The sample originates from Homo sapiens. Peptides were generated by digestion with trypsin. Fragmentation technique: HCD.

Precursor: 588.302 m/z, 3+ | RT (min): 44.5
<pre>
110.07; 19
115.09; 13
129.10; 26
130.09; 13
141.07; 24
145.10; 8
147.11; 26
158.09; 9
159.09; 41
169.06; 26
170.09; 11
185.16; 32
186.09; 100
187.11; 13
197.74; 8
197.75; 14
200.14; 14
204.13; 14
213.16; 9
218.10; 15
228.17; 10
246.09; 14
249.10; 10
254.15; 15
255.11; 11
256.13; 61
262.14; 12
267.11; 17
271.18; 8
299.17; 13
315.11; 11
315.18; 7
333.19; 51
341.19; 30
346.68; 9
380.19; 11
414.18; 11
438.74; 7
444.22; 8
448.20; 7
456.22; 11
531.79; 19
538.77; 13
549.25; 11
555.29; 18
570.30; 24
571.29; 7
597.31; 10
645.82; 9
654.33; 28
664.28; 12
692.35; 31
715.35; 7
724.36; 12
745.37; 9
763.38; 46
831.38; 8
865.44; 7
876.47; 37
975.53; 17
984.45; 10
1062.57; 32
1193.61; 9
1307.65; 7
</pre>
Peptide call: ANIR(cit)NMSVIAHVDHGK (firm)
Mods: citrullination on R4
Bond coverage: 14 of 15
Taxon: Homo sapiens
Observed mass: 1761.884 Da
Fragment annotation:
imm. H: 110.07
y1-H2O: 129.10
y1-NH3: 130.09
y1: 147.11
a2: 158.09
b2-NH3: 169.06
VI-CO internal: 185.16
b2: 186.09
y2-NH3: 187.11
y2: 204.13
VI internal: 213.16
NM-CO internal: 218.10
NM internal: 246.09
a3: 271.18
b3: 299.17
y3: 341.19
y6²⁺: 346.68
y8²⁺: 438.74
b8²⁺: 444.22
y4: 456.22
y10²⁺: 531.79
y5: 555.29
b5: 570.30
y11²⁺: 597.31
y12-NH3²⁺: 645.82
y12²⁺: 654.33
y6: 692.35
y13-NH3²⁺: 724.36
y7-H2O: 745.37
y7: 763.38
y8: 876.47
y9: 975.53
y10: 1062.57
y11: 1193.61
y12: 1307.65